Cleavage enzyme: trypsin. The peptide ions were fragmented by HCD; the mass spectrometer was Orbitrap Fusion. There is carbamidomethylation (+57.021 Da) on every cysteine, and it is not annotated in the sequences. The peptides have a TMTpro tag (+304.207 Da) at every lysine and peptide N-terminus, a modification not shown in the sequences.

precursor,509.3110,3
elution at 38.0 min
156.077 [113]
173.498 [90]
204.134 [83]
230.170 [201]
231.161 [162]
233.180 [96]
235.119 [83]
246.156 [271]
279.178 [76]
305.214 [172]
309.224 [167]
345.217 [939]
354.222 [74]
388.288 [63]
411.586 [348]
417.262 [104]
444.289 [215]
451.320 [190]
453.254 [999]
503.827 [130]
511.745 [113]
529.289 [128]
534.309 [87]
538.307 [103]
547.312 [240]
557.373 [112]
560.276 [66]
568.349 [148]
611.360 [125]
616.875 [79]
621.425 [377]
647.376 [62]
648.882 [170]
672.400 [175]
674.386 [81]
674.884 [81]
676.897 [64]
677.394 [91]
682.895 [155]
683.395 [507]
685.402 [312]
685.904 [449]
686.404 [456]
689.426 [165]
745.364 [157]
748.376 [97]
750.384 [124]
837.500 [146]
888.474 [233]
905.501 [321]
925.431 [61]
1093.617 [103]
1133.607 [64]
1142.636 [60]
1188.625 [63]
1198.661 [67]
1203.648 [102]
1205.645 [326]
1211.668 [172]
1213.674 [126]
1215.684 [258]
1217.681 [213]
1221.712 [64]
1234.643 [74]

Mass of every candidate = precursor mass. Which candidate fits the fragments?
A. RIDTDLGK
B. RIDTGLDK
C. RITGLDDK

The answer is A.

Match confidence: 95%
Ion assignments: 231.161 (b1²⁺); 305.214 (tag ion); 345.217 (b3²⁺); 451.320 (y1); 453.254 (b5²⁺); 538.307 (b7²⁺); 557.373 (b2-NH3); 621.425 (y3); 672.400 (b3-NH3); 689.426 (b3); 837.500 (y5); 888.474 (b5-NH3); 905.501 (b5)